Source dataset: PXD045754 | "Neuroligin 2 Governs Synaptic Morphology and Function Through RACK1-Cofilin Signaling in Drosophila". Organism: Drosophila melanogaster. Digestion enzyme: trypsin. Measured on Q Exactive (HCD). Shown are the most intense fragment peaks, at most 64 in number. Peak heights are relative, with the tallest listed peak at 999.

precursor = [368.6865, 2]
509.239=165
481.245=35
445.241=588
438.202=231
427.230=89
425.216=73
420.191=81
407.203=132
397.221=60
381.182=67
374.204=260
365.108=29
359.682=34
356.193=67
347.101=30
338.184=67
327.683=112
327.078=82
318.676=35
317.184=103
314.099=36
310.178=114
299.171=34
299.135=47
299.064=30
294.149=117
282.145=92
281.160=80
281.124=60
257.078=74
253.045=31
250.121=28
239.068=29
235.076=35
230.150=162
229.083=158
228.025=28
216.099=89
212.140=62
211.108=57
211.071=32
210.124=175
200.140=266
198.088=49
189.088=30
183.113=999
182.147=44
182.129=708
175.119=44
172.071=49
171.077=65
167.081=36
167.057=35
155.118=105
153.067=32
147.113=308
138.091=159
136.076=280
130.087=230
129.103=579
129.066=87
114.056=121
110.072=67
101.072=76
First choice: QVAGSM[Oxidation]K (99%)
Mods: oxidation on M6 | Chemical formula: C29H53N9O11S | Mass error: -0.1 ppm | Share of listed intensity explained: 49% | Protein: ATP synthase subunit alpha, mitochondrial (blw, P35381) | Neutral mass: 735.358 Da | Order taken from the database: Q1-V2
Explained peaks: 147.113 y(1), 294.149 y(2), 381.182 y(3), 438.202 y(4), 509.239 y(5), 299.171 b(3), 356.193 b(4), 129.103 y(1)-H2O, 130.087 y(1)-NH3, 230.150 y(2)-CH4SO, 317.184 y(3)-CH4SO, 374.204 y(4)-CH4SO, 420.191 y(4)-H2O, 445.241 y(5)-CH4SO, 210.124 b(2)-H2O, 211.108 b(2)-NH3, 281.160 b(3)-H2O, 282.145 b(3)-NH3, 338.184 b(4)-H2O, 425.216 b(5)-H2O, 101.072 a(1), 200.140 a(2), 359.682 p-H2O^2, 198.088 internal AGS-H2O, 216.099 internal AGS